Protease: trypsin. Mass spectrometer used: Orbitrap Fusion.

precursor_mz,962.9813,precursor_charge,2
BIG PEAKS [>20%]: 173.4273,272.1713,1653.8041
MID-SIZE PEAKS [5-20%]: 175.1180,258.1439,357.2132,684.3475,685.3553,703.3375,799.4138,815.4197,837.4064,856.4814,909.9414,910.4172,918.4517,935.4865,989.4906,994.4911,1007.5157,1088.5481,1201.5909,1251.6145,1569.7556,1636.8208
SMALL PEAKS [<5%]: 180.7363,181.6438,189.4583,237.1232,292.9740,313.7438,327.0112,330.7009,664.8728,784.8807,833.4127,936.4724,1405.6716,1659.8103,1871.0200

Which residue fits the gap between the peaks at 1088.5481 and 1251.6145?
Peak-to-peak difference 163.0664; matches tyrosine (Y), residue mass 163.0633.

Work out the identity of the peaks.
175.1180 y_1 +R | 272.1713 y_2 +P | 837.4064 y_7 | 936.4724 y_8 +V | 1007.5157 y_9 +A | 1201.5909 y_11 +GH | 1405.6716 y_13 +GF | 703.3375 y_13^2+ | 784.8807 y_14^2+ +Y | 258.1439 b_3 +SGL | 357.2132 b_4 +V | 918.4517 b_9 | 989.4906 b_10 +A | 1088.5481 b_11 +V | 1251.6145 b_12 +Y | 1653.8041 b_16

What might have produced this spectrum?
SGLVYGFGHAVYTVSDPR
Confidence in the match: secure